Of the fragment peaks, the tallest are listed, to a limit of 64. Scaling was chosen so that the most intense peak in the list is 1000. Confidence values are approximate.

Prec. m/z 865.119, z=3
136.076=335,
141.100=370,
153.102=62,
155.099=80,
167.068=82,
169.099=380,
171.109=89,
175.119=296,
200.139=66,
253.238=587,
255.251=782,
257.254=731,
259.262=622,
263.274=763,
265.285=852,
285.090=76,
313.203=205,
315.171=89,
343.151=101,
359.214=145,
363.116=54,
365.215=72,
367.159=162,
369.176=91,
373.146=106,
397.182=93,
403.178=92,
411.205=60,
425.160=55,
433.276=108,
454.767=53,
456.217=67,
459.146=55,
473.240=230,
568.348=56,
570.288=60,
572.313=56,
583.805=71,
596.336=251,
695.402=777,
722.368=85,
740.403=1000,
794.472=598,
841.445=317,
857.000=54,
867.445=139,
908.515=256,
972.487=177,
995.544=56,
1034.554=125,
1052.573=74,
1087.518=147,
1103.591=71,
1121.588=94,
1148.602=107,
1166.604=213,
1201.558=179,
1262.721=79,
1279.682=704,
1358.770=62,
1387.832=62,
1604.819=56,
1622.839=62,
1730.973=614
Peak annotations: immonium Y (136.076), y1 (175.119), int(NSGN) (373.146), b1 (433.276), y4-NH3 (456.217), y4 (473.240), a2 (568.348), y5 (572.313), b2 (596.336), b3 (695.402), y7 (740.403), b4 (794.472), y8 (841.445), b5 (908.515), y9 (972.487), b6 (995.544), b7-H2O (1034.554), b7 (1052.573), y10 (1087.518), b8-H2O (1148.602), b8 (1166.604), y11 (1201.558), b9 (1279.682), b12-NH3 (1604.819)
Sequence: (tmtpro)-QYVVNSGNLLNDMTPAVNPSR (secure)
Formula: C105[13C]7H182N30[15N]2O36S
Neutral mass: 2592.335 Da
Termini: one end was not made by the enzyme

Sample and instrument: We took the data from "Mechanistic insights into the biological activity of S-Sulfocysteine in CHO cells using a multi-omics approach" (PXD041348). This sample is of Cricetulus griseus origin. The sample: run type: fraction series; strain: CHO-K1 GS; material: cells; extract: tryptic peptides, high pH reversed-phase fraction; fraction: fraction 3. Peptides were generated by digestion with trypsin. What were the spectra measured on? timsTOF Pro.